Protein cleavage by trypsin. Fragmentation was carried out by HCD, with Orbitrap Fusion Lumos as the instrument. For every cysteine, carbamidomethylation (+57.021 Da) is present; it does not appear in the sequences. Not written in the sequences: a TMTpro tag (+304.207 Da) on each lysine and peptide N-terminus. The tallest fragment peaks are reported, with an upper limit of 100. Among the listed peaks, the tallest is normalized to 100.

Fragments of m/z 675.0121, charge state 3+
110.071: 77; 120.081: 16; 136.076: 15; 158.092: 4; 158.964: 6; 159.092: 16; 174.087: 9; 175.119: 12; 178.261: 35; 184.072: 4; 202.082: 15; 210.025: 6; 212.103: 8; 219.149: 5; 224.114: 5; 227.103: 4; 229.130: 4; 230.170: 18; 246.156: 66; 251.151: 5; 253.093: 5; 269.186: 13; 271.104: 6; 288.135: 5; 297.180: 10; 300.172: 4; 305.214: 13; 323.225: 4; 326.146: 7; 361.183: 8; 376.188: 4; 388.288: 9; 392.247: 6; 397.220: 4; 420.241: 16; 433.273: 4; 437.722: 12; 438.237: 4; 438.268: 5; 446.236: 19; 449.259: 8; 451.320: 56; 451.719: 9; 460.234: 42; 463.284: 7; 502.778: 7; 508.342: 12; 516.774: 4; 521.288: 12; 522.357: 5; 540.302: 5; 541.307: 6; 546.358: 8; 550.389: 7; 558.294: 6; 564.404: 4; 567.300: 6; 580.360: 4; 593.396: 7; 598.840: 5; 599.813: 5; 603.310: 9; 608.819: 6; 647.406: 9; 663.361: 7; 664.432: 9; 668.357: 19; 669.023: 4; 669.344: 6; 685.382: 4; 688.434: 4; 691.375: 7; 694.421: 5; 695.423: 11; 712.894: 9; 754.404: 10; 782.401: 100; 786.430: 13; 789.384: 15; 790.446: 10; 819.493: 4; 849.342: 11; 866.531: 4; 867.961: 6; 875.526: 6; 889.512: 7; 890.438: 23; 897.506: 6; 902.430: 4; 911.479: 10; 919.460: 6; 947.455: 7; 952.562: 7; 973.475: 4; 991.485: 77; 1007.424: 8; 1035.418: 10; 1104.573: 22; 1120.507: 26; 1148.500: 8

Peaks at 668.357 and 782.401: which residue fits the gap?
The observed gap, 114.044, agrees with the residue mass of asparagine (N), 114.043.

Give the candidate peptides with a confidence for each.
DTFNHLTTWLEDAR
Match confidence: very high, 99%

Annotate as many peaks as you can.
110.071: immonium H
120.081: immonium F
158.092: y1-NH3
159.092: immonium W
175.119: y1
229.130: y2-NH3
246.156: y2
251.151: internal HL
288.135: internal TW
300.172: internal WL
305.214: intact tag
361.183: y3
392.247: a1
420.241: b1
451.719: b5-NH3++
460.234: b5++
516.774: b6++
521.288: b2
558.294: b7-H2O++
567.300: b7++
603.310: y5
608.819: b8-H2O++
668.357: b3
754.404: a4
782.401: b4
789.384: y6
890.438: y7
902.430: b5-NH3
919.460: b5
973.475: y8-H2O
991.485: y8
1104.573: y9
Likely co-fragmented peptide: WAEVVLSDPEAAK (3+), giving y1 451.320, y2 522.357, y3 593.396, b3 691.375, b4 790.446, y5 819.493, b5 889.512